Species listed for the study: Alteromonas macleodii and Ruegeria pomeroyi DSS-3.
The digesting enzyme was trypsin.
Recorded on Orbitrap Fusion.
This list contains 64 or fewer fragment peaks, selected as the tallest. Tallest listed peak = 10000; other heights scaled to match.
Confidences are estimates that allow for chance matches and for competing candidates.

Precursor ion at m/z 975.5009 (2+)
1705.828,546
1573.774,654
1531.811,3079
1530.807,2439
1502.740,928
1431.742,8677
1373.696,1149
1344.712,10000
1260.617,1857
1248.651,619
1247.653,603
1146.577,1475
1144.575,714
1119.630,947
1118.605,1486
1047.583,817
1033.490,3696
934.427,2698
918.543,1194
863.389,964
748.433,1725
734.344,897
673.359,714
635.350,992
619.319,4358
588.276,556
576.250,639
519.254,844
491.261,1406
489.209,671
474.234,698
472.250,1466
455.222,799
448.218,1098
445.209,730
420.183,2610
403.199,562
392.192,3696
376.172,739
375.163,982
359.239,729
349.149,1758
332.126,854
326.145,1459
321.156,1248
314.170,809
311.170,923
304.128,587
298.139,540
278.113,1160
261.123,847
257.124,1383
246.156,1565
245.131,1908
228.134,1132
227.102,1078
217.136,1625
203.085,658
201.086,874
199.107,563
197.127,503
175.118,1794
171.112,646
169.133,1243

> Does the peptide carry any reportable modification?
Nope.

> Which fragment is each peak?
y1 175.118 | b4 257.124 | int GGY 278.113 | int PEA 298.139 | int EAL 314.170 | int AGGY 349.149 | y3 359.239 | a5 392.192 | b5 420.183 | a6 491.261 | b6 519.254 | b7-H2O 588.276 | y5 635.350 | y6 748.433 | y8 918.543 | y9 1047.583 | y10 1118.605 | y11 1247.653 | y11 iso1 1248.651 | y12 1344.712 | y13 1431.742 | y14 1530.807 | y14 iso1 1531.811

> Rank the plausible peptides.
AAGGYVSPEAEAVLFEALR (high, 99%)
Probable co-eluting peptide: LMMAELNIVAEDFPEAR [z=2] - b2 245.131 | y2 246.156 | b3 376.172 | y4 472.250 | b5 576.250 | y5 619.319 | y6 734.344 | y7 863.389 | y8 934.427 | y9 1033.490 | y10 1146.577 | y11 1260.617 | y12 1373.696 | y13 1502.740 | y14 1573.774